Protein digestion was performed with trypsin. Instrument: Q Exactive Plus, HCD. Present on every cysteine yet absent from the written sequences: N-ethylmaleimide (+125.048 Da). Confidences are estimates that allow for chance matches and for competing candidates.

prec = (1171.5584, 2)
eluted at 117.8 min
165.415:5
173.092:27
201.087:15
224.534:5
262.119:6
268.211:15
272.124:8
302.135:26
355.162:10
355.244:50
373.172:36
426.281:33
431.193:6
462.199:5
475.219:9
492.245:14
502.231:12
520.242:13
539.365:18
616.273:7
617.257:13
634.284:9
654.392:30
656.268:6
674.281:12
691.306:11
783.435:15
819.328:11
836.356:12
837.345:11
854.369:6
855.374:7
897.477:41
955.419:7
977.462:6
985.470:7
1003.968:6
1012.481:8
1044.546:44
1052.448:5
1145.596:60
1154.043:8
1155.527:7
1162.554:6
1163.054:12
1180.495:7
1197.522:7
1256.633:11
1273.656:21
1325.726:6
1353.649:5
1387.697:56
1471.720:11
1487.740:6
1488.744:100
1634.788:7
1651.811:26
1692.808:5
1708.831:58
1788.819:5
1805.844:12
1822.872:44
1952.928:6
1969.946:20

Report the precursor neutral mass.
The m/z less the proton mass (1.00728), all multiplied by 2, is 2341.102 Da.

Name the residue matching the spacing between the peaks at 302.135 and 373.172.
The interval measures 71.037 and matches alanine (A), residue mass 71.037.

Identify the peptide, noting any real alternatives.
1. TAEAFNGYTNQTFNEDLASIK(+8.01) | 99%

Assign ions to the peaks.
{"173.09": "b2", "201.09": "int AE", "262.12": "int FN", "268.21": "y2", "272.12": "int AEA", "302.14": "b3", "355.16": "b4-H2O", "355.24": "y3", "373.17": "b4", "426.28": "y4", "462.20": "int EAFN", "492.25": "a5", "502.23": "b5-H2O", "520.24": "b5", "539.37": "y5", "616.27": "b6-H2O", "617.26": "b6-NH3", "634.28": "b6", "654.39": "y6", "674.28": "b7-NH3", "691.31": "b7", "783.44": "y7", "836.36": "b8-H2O", "837.35": "b8-NH3", "854.37": "b8", "897.48": "y8", "955.42": "b9", "985.47": "y17++", "1012.48": "y18-NH3++", "1044.55": "y9", "1145.60": "y10", "1162.55": "precursor-H2O++", "1163.05": "precursor-NH3++", "1180.50": "b11-NH3", "1197.52": "b11", "1256.63": "y11-NH3", "1273.66": "y11", "1387.70": "y12", "1471.72": "y13-NH3", "1488.74": "y13", "1634.79": "y14-NH3", "1651.81": "y14", "1708.83": "y15", "1805.84": "y16-NH3", "1822.87": "y16", "1952.93": "y17-NH3", "1969.95": "y17"}

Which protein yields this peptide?
Ran-binding proteins 9/10 homolog (RanBPM, Q4Z8K6), residues 637 to 657; it is shared, with other genes numbering 2.

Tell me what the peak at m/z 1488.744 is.
m/z 1488.744 is y13: the last 13 residues (TNQTFNEDLASIK), charge 1+.

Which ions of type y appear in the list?
y2, y3, y4, y5, y6, y7, y8, y9, y10, y11, y12, y13, y14, y15, y16 and y17.